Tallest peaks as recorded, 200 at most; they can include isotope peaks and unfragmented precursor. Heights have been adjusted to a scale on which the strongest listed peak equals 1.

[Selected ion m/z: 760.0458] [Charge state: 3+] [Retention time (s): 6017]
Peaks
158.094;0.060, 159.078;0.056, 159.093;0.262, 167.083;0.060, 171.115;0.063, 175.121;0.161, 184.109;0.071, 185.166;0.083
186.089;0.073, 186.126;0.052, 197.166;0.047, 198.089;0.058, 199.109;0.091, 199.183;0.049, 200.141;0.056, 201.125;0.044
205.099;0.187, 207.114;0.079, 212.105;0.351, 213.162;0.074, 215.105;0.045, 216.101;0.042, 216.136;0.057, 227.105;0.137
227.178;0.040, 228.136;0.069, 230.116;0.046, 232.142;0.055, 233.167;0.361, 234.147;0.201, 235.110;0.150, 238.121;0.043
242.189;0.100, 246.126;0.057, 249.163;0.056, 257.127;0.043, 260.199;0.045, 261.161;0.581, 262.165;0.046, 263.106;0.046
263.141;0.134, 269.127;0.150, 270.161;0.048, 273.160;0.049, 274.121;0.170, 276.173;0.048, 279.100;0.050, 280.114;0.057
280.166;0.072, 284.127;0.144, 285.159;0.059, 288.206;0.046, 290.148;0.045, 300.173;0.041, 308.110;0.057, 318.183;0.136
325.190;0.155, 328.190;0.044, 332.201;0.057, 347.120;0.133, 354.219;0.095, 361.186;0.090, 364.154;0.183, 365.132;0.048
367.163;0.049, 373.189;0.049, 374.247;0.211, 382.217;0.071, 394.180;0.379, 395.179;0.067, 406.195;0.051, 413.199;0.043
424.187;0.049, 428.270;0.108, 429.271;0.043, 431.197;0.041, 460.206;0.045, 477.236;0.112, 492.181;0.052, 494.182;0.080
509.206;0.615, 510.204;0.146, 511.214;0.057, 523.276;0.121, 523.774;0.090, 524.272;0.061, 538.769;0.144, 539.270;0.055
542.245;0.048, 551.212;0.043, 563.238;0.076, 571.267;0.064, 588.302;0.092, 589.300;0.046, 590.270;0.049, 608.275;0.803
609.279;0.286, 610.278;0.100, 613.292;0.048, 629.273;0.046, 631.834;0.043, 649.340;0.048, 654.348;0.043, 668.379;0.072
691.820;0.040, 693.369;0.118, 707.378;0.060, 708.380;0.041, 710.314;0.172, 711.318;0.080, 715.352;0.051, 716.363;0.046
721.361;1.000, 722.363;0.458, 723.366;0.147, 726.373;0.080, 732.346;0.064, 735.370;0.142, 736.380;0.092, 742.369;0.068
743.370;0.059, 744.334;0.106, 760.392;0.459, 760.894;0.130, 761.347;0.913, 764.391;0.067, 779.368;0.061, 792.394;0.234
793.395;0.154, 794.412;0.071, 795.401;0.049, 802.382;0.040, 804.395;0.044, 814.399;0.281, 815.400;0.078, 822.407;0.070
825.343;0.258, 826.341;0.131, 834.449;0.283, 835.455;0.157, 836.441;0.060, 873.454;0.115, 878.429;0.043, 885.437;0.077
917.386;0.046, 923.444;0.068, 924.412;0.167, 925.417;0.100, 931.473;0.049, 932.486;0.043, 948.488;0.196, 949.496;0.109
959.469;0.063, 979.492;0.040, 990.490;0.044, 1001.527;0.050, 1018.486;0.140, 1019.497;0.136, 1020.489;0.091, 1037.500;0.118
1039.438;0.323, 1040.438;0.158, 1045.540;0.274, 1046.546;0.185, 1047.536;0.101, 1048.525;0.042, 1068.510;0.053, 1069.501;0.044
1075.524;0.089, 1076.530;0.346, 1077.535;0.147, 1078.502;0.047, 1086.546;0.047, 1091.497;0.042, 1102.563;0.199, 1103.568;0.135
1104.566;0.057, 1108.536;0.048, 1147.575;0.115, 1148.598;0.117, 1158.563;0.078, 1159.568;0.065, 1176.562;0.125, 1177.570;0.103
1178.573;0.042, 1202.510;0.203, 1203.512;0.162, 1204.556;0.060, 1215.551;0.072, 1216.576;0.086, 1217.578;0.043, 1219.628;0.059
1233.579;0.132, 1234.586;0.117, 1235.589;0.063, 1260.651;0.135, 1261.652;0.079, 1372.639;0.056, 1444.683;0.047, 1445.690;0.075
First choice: KIWC[Carbamidomethyl]FGPEGTGPNILVDC[Carbamidomethyl]SK - firm, 99%
Mass error: +10.2 ppm | Matched intensity: 40% | Cleavages seen: 15 of 19 | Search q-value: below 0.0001 | Measured neutral mass: 2277.116 Da
Labelled peaks:
159.093 imm. W
198.089 int GTG-H2O
216.101 int GTG
216.136 y2-H2O
234.147 y2
242.189 b2
269.127 int GPN
284.127 int GPE
325.190 int PNI
328.190 int LVD
361.186 y6++
365.132 int C[Carbamidomethyl]FG
394.180 y3
428.270 b3
429.271 b3 iso1
431.197 int FGPE
460.206 int IWC[Carbamidomethyl]
492.181 y4-NH3
509.206 y4
510.204 y4 iso1
523.276 y9++
523.774 y9++ iso1
524.272 y9++ iso2
551.212 int WC[Carbamidomethyl]FG
588.302 b4
589.300 b4 iso1
590.270 y5-H2O
608.275 y5
609.279 y5 iso1
610.278 y5 iso2
707.378 a5
708.380 a5 iso1
721.361 y6
722.363 y6 iso1
723.366 y6 iso2
735.370 b5
736.380 b5 iso1
792.394 b6
793.395 b6 iso1
834.449 y7
835.455 y7 iso1
948.488 y8
949.496 y8 iso1
990.490 a8
1018.486 b8
1019.497 b8 iso1
1045.540 y9
1046.546 y9 iso1
1102.563 y10
1103.568 y10 iso1
1104.566 y10 iso2
1176.562 b10
1177.570 b10 iso1
1178.573 b10 iso2
1233.579 b11
1234.586 b11 iso1
1235.589 b11 iso2
1444.683 b13
1445.690 b13 iso1

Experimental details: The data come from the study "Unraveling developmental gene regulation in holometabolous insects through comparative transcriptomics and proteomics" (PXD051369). Source species: Bombyx mori. The sample: material: whole animal; time: egg, freshly laid (white); stage: egg. The digestion used trypsin. Data were collected with HCD fragmentation on Orbitrap Exploris 480.